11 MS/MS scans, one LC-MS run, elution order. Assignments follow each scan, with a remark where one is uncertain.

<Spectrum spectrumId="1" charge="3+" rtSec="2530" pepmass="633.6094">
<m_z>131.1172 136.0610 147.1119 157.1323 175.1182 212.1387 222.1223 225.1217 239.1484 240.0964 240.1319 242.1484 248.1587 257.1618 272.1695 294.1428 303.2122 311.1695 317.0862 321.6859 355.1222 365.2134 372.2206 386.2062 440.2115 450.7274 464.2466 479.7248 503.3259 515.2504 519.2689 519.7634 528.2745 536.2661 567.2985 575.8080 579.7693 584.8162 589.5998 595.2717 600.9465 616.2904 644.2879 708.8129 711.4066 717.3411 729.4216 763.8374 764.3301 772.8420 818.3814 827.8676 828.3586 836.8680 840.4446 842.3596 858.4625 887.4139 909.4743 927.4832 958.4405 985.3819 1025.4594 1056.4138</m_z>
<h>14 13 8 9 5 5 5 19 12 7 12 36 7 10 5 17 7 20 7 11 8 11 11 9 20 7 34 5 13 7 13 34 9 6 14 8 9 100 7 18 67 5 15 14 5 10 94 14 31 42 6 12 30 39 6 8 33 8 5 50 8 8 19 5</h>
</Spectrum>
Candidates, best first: unidentified

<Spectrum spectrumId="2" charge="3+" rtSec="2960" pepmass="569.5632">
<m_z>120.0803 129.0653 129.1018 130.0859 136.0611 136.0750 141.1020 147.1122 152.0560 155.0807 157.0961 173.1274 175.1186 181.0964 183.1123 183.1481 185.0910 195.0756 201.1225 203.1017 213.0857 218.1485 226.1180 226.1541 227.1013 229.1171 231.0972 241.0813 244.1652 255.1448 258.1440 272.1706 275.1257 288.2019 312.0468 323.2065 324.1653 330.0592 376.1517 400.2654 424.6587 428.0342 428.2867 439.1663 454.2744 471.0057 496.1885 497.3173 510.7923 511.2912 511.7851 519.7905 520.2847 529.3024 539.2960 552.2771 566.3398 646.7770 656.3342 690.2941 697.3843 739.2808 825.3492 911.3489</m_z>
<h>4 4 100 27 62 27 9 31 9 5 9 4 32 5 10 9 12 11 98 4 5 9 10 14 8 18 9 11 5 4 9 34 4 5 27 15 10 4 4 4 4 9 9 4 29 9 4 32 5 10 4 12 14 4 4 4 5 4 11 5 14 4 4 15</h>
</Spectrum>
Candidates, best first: not identified

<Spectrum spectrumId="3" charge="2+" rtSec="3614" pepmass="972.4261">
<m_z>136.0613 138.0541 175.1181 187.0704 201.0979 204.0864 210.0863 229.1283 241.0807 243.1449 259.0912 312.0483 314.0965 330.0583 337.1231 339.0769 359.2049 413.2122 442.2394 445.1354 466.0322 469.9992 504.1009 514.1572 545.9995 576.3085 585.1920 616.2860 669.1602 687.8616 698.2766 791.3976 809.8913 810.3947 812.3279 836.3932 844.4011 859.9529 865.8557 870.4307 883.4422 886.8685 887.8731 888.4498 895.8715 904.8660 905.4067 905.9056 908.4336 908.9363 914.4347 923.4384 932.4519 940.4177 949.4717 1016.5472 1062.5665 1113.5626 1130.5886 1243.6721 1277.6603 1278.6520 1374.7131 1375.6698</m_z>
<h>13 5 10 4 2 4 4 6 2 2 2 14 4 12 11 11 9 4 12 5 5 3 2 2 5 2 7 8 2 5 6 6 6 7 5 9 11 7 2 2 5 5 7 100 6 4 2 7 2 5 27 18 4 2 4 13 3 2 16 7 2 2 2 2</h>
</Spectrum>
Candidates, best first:
- ASS(ph)EDMLNKPGSASSGVAR [0.90]
- AS(ph)SEDMLNKPGSASSGVAR [0.10]
The site of the modification is ambiguous.
Protein's organism: Rattus norvegicus
Assignments, assuming the first:
175.12 y1
229.13 y2-NH3
243.14 internal NK
576.31 y6
687.86 y14²⁺
791.40 y9
809.89 y16²⁺
810.39 y16²⁺ M+1
844.40 y17-H3PO4²⁺
888.45 y10
923.44 precursor-H3PO4²⁺
1016.55 y11
1113.56 y12-NH3
1130.59 y12
1243.67 y13
1374.71 y14

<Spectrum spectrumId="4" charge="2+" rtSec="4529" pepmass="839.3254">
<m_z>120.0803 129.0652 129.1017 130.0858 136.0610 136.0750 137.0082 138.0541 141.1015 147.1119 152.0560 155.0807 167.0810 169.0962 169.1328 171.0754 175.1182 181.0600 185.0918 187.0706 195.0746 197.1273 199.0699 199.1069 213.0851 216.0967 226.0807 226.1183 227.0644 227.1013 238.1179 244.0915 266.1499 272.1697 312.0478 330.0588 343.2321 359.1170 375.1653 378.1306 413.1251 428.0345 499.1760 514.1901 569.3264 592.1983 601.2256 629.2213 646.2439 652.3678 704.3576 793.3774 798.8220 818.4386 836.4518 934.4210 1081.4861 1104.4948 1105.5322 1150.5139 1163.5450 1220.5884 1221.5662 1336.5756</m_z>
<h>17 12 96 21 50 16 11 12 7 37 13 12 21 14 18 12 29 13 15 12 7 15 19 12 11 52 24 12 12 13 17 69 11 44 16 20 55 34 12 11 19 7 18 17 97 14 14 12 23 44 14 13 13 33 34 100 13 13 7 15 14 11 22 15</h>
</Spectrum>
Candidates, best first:
- NEDAS(ph)FPST(ph)PEPVK [0.85]
- NEDAS(ph)FPS(ph)TPEPVK [0.10]
The site of the modification is ambiguous.
Protein's organism: Rattus norvegicus
Assignments, assuming the first:
120.08 imm(F)
129.10 y1-H2O
130.09 y1-NH3
147.11 y1
167.08 internal PS-H2O
169.13 internal PV-CO
185.09 internal PS
187.07 internal DA
197.13 internal PV
199.11 internal PE-CO
216.10 a2
226.08 b2-H2O
227.06 b2-NH3
227.10 internal PE
244.09 b2
343.23 y3
359.12 b3
413.13 b4-NH3
499.18 b5-H3PO4
569.33 y5
592.20 internal PST(ph)PE
646.24 b6-H3PO4
652.37 y6-H3PO4
836.45 y8-H3PO4
934.42 y8
1081.49 y9
1150.51 y10-H3PO4
1336.58 y12-H3PO4

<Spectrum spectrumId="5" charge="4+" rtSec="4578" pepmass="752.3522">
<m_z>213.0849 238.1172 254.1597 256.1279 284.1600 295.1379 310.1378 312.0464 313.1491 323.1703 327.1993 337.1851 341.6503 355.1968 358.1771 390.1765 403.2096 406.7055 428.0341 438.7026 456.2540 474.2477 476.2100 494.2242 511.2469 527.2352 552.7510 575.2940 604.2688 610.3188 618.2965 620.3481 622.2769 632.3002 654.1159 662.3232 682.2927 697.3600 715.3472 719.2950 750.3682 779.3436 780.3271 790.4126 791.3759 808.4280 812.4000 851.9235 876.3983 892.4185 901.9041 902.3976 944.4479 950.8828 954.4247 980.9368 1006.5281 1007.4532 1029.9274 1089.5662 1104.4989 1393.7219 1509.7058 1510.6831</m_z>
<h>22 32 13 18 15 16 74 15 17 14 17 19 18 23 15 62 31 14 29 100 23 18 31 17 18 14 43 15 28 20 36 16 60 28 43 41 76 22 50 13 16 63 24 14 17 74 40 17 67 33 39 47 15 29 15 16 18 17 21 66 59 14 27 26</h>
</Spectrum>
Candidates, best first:
- RPTTPGPTPTT(ph)PPQPPDPSQPPPGPM(ox)QH [0.80]
- RPTTPGPTPTTPPQPPDPS(ph)QPPPGPM(ox)QH [0.05]
The site of the modification is ambiguous.
Protein's organism: Rattus norvegicus
Assignments, assuming the first:
238.12 internal TPG-H2O
254.16 b2
256.13 internal TPG
295.14 internal PSQ-H2O
310.14 internal PPD
313.15 internal PSQ
323.17 internal PPQ
341.65 y6²⁺
358.18 y7-CH4SO²⁺
390.18 y7²⁺
406.71 y8-CH4SO²⁺
438.70 y8²⁺
456.25 b4
494.22 internal PPDPS
618.30 y6-CH4SO
622.28 internal PPDPSQ
632.30 internal PPQPPD
682.29 y6
715.35 y7-CH4SO
779.34 y7
790.41 b8-H2O
808.43 b8
812.40 y8-CH4SO
876.40 y8
901.90 y17-NH3²⁺
902.40 y17-NH3²⁺ M+1
1006.53 b10
1089.57 b11-H3PO4
1509.71 b14

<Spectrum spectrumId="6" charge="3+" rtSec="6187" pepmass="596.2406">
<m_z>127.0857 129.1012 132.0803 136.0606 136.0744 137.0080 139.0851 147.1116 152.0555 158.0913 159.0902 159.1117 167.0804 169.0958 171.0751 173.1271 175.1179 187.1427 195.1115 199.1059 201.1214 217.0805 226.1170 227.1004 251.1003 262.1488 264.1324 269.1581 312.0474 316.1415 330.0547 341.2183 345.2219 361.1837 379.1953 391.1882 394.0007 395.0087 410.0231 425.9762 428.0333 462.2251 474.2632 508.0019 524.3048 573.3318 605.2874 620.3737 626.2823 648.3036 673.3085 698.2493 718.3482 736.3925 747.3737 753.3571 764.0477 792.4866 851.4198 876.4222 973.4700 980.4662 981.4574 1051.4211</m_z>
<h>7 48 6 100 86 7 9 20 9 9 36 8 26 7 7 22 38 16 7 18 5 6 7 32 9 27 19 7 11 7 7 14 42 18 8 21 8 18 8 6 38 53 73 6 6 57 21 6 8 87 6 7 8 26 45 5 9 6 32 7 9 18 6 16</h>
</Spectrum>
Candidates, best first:
- STS(ph)PPPS(ph)PEVWAESR [0.45]
- S(ph)TSPPPS(ph)PEVWAESR [0.15]
- ST(ph)SPPPS(ph)PEVWAESR [0.15]
- ST(ph)S(ph)PPPSPEVWAESR [0.10]
The site of the modification is ambiguous.
Assignments, assuming the first:
158.09 y1-NH3
159.09 imm(W)
171.08 b2-H2O
175.12 y1
262.15 y2
316.14 y5-NH3²⁺
391.19 y3
462.23 y4
648.30 y5
747.37 y6
876.42 y7
973.47 y8
Probably mixed in: NKDQGTYEDYVEGLR, charge 3, m/z 596.28; its peaks: y3 345.22, y4 474.26, y5 573.33, y6 736.39, y7 851.42, y8 980.47, b9 1051.42

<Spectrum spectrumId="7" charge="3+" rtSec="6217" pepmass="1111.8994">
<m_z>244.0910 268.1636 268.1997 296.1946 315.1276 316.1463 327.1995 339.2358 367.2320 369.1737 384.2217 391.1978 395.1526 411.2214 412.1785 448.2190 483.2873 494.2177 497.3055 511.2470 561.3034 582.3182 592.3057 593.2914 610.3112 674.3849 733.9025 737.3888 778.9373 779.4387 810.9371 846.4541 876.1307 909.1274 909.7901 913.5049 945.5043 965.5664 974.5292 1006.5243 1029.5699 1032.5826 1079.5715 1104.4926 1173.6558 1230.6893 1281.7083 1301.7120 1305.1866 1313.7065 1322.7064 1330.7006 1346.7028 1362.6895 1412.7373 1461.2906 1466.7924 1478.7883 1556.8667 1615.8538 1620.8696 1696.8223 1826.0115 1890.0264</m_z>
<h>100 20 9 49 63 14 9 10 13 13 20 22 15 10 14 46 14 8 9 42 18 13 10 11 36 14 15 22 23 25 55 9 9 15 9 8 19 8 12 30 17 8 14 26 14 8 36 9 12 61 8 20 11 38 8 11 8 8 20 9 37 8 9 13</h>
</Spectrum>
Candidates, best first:
- DQAPVVPGSLKGQS(ph)PTAPGPPKDQGAVLLGPM(ox)K [0.70]
- DQAPVVPGS(ph)LKGQSPTAPGPPKDQGAVLLGPM(ox)K [0.20]
The site of the modification is ambiguous.
Protein's organism: Rattus norvegicus
Assignments, assuming the first:
244.09 b2
268.16 internal APV
296.19 internal PVV
315.13 b3
327.20 y3-CH4SO
367.23 internal APVV
384.22 y4-CH4SO
391.20 y3
395.15 b4-NH3
412.18 b4
448.22 y4
483.29 internal PGSLK
494.22 b5-NH3
497.31 y5-CH4SO
511.25 b5
561.30 y5
582.32 a6
592.31 b6-H2O
593.29 b6-NH3
610.31 b6
674.38 y6
733.90 y14²⁺
778.94 y16-CH4SO²⁺
779.44 y16-CH4SO²⁺ M+1
810.94 y16²⁺
846.45 y17²⁺
913.50 y19-CH4SO²⁺
945.50 y19²⁺
965.57 y10-CH4SO
1029.57 y10
1313.71 y27-H3PO4²⁺
1346.70 b14-H3PO4
1362.69 y27²⁺
1461.29 y30-H3PO4²⁺
1466.79 y14
1556.87 y16-CH4SO
1620.87 y16
1826.01 y19-CH4SO

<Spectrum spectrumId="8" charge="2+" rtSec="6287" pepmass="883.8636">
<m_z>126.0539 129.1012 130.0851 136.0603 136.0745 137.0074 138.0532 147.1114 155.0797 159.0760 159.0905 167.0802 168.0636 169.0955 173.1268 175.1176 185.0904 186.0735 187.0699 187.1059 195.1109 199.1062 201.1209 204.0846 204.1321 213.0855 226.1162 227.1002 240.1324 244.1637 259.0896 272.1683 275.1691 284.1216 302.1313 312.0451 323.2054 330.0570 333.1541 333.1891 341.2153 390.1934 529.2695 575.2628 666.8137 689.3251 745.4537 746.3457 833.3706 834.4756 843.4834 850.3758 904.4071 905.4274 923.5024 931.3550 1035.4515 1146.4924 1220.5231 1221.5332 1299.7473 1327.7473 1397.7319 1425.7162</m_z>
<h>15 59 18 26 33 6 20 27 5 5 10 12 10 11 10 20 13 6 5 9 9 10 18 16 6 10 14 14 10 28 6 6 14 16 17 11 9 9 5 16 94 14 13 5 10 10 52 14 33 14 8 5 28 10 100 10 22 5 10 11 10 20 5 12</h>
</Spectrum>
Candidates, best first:
- VSDFGQMASGMS(ph)VDAGK [0.95]
Protein's organism: Rattus norvegicus
Assignments:
129.10 y1-H2O
130.09 y1-NH3
147.11 y1
169.10 b2-H2O
187.11 b2
204.13 y2
275.17 y3
284.12 b3-H2O
302.13 b3
333.15 internal FGQ
390.19 y4
689.33 y7-H3PO4
746.35 y8-H3PO4
833.37 y9-H3PO4
904.41 y10-H3PO4
931.36 y9
1035.45 y11-H3PO4
1220.52 y13-H3PO4
1221.53 y13-H3PO4 M+1

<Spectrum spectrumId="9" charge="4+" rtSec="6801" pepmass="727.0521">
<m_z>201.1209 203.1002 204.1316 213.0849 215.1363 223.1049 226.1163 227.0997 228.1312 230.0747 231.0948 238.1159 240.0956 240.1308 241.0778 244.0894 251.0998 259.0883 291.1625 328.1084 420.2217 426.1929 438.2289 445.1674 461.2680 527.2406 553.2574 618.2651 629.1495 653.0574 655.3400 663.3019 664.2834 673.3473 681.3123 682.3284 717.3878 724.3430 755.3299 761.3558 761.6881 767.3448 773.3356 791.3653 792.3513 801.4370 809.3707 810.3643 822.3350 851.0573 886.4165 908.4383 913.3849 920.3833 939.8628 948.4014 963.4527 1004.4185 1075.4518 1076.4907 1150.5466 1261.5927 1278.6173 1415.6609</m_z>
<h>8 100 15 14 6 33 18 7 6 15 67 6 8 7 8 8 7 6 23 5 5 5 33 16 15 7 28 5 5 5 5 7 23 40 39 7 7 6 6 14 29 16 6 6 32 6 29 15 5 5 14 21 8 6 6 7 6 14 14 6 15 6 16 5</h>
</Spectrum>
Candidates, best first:
- TEGDSPAAALS(ph)PQMHQES(ph)VQQDFSGK [0.55]
- TEGDS(ph)PAAALS(ph)PQMHQESVQQDFSGK [0.20]
- TEGDS(ph)PAAALSPQMHQES(ph)VQQDFSGK [0.10]
The site of the modification is ambiguous.
Assignments, assuming the first:
203.10 a2
204.13 y2
213.08 b2-H2O
226.12 internal PQ
228.13 internal VQ
231.09 b2
240.13 internal PAA
244.09 internal QD
291.16 y3
420.22 y4-H2O
438.23 y4
553.26 y5
663.30 y6-H2O
664.28 y6-NH3
681.31 y6
791.37 y7-H2O
792.35 y7-NH3
809.37 y7
908.44 y8
913.38 y15²⁺
1004.42 y17-H3PO4²⁺

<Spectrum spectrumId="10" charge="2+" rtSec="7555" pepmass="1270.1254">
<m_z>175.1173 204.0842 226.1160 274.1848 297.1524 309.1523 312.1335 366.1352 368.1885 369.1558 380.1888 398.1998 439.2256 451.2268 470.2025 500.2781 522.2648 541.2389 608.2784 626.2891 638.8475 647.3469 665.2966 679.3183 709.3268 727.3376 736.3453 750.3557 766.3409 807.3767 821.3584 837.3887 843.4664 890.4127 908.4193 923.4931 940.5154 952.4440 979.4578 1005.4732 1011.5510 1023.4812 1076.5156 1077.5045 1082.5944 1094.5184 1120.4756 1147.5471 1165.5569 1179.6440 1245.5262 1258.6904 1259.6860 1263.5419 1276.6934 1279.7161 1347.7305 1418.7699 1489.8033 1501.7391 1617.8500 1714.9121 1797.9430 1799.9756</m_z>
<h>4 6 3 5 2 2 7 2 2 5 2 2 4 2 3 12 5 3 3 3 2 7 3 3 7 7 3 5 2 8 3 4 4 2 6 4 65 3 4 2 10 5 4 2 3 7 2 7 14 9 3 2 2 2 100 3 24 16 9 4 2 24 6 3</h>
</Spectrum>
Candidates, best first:
- SVATGPMT(ph)PQAAAPPAAPPVFPEVR [0.85]
- S(ph)VATGPMTPQAAAPPAAPPVFPEVR [0.10]
- SVAT(ph)GPMTPQAAAPPAAPPVFPEVR [0.05]
The site of the modification is ambiguous.
Protein's organism: Rattus norvegicus
Assignments, assuming the first:
175.12 y1
226.12 internal PQ
274.18 y2
297.15 internal PQA
368.19 internal PQAA
398.20 b5-H2O
439.23 internal PQAAA
500.28 y4
626.29 b7-H2O
638.85 y12²⁺
647.35 y5
727.34 b8-H3PO4
843.47 y7
923.49 y8-NH3
940.52 y8
952.44 b10-H3PO4
1005.47 y19-NH3²⁺
1011.55 y9
1023.48 b11-H3PO4
1082.59 y10
1094.52 b12-H3PO4
1165.56 b13-H3PO4
1179.64 y11
1245.53 b13-H2O
1258.69 y12-H2O
1259.69 y12-H2O M+1
1263.54 b13
1276.69 y12
1347.73 y13
1418.77 y14
1489.80 y15
1501.74 b17-H3PO4
1617.85 y16
1714.91 y17
1797.94 y18-H3PO4

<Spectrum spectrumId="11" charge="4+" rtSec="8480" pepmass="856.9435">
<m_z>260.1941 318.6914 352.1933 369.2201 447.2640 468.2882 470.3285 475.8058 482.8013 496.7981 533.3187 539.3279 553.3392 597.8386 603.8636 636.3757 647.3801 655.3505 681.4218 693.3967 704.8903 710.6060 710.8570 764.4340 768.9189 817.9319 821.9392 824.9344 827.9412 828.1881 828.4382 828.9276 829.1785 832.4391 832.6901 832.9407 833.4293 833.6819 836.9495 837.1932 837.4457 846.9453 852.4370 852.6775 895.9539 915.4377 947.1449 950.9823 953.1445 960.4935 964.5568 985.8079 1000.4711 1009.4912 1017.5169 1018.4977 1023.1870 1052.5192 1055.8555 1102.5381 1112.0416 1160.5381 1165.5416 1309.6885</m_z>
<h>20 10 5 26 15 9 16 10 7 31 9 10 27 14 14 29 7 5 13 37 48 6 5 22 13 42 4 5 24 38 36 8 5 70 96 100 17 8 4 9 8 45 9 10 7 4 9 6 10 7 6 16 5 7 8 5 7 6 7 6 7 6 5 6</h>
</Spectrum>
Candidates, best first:
- RRPTPATLVLTSDQSS(ph)PEVDEDRIPNPLLK [0.90]
- RRPTPATLVLTSDQS(ph)SPEVDEDRIPNPLLK [0.05]
The site of the modification is ambiguous.
Protein's organism: Rattus norvegicus
Assignments, assuming the first:
260.19 y2
447.26 b8²⁺
470.33 y4
475.81 y8²⁺
496.80 b9²⁺
533.32 y9²⁺
553.34 b10²⁺
597.84 y10²⁺
603.86 b11²⁺
647.38 b12²⁺
655.35 y11²⁺
681.42 y6
704.89 b13²⁺
768.92 b14²⁺
817.93 y14²⁺
832.44 precursor-H3PO4⁴⁺
832.69 precursor-H3PO4⁴⁺ M+1
832.94 precursor-H3PO4⁴⁺ M+2
846.95 b16-H3PO4²⁺
852.44 precursor-H2O⁴⁺
852.68 precursor-NH3⁴⁺
895.95 y16-H3PO4²⁺
915.44 b24³⁺
985.81 b26³⁺
1000.47 b18-NH3²⁺
1055.86 b28³⁺
1309.69 y11

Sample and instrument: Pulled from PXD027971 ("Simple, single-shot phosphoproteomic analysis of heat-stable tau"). Species in the dataset: Macaca mulatta and Rattus norvegicus. The peptides come from proteins digested with trypsin. Analysis was carried out on Q Exactive.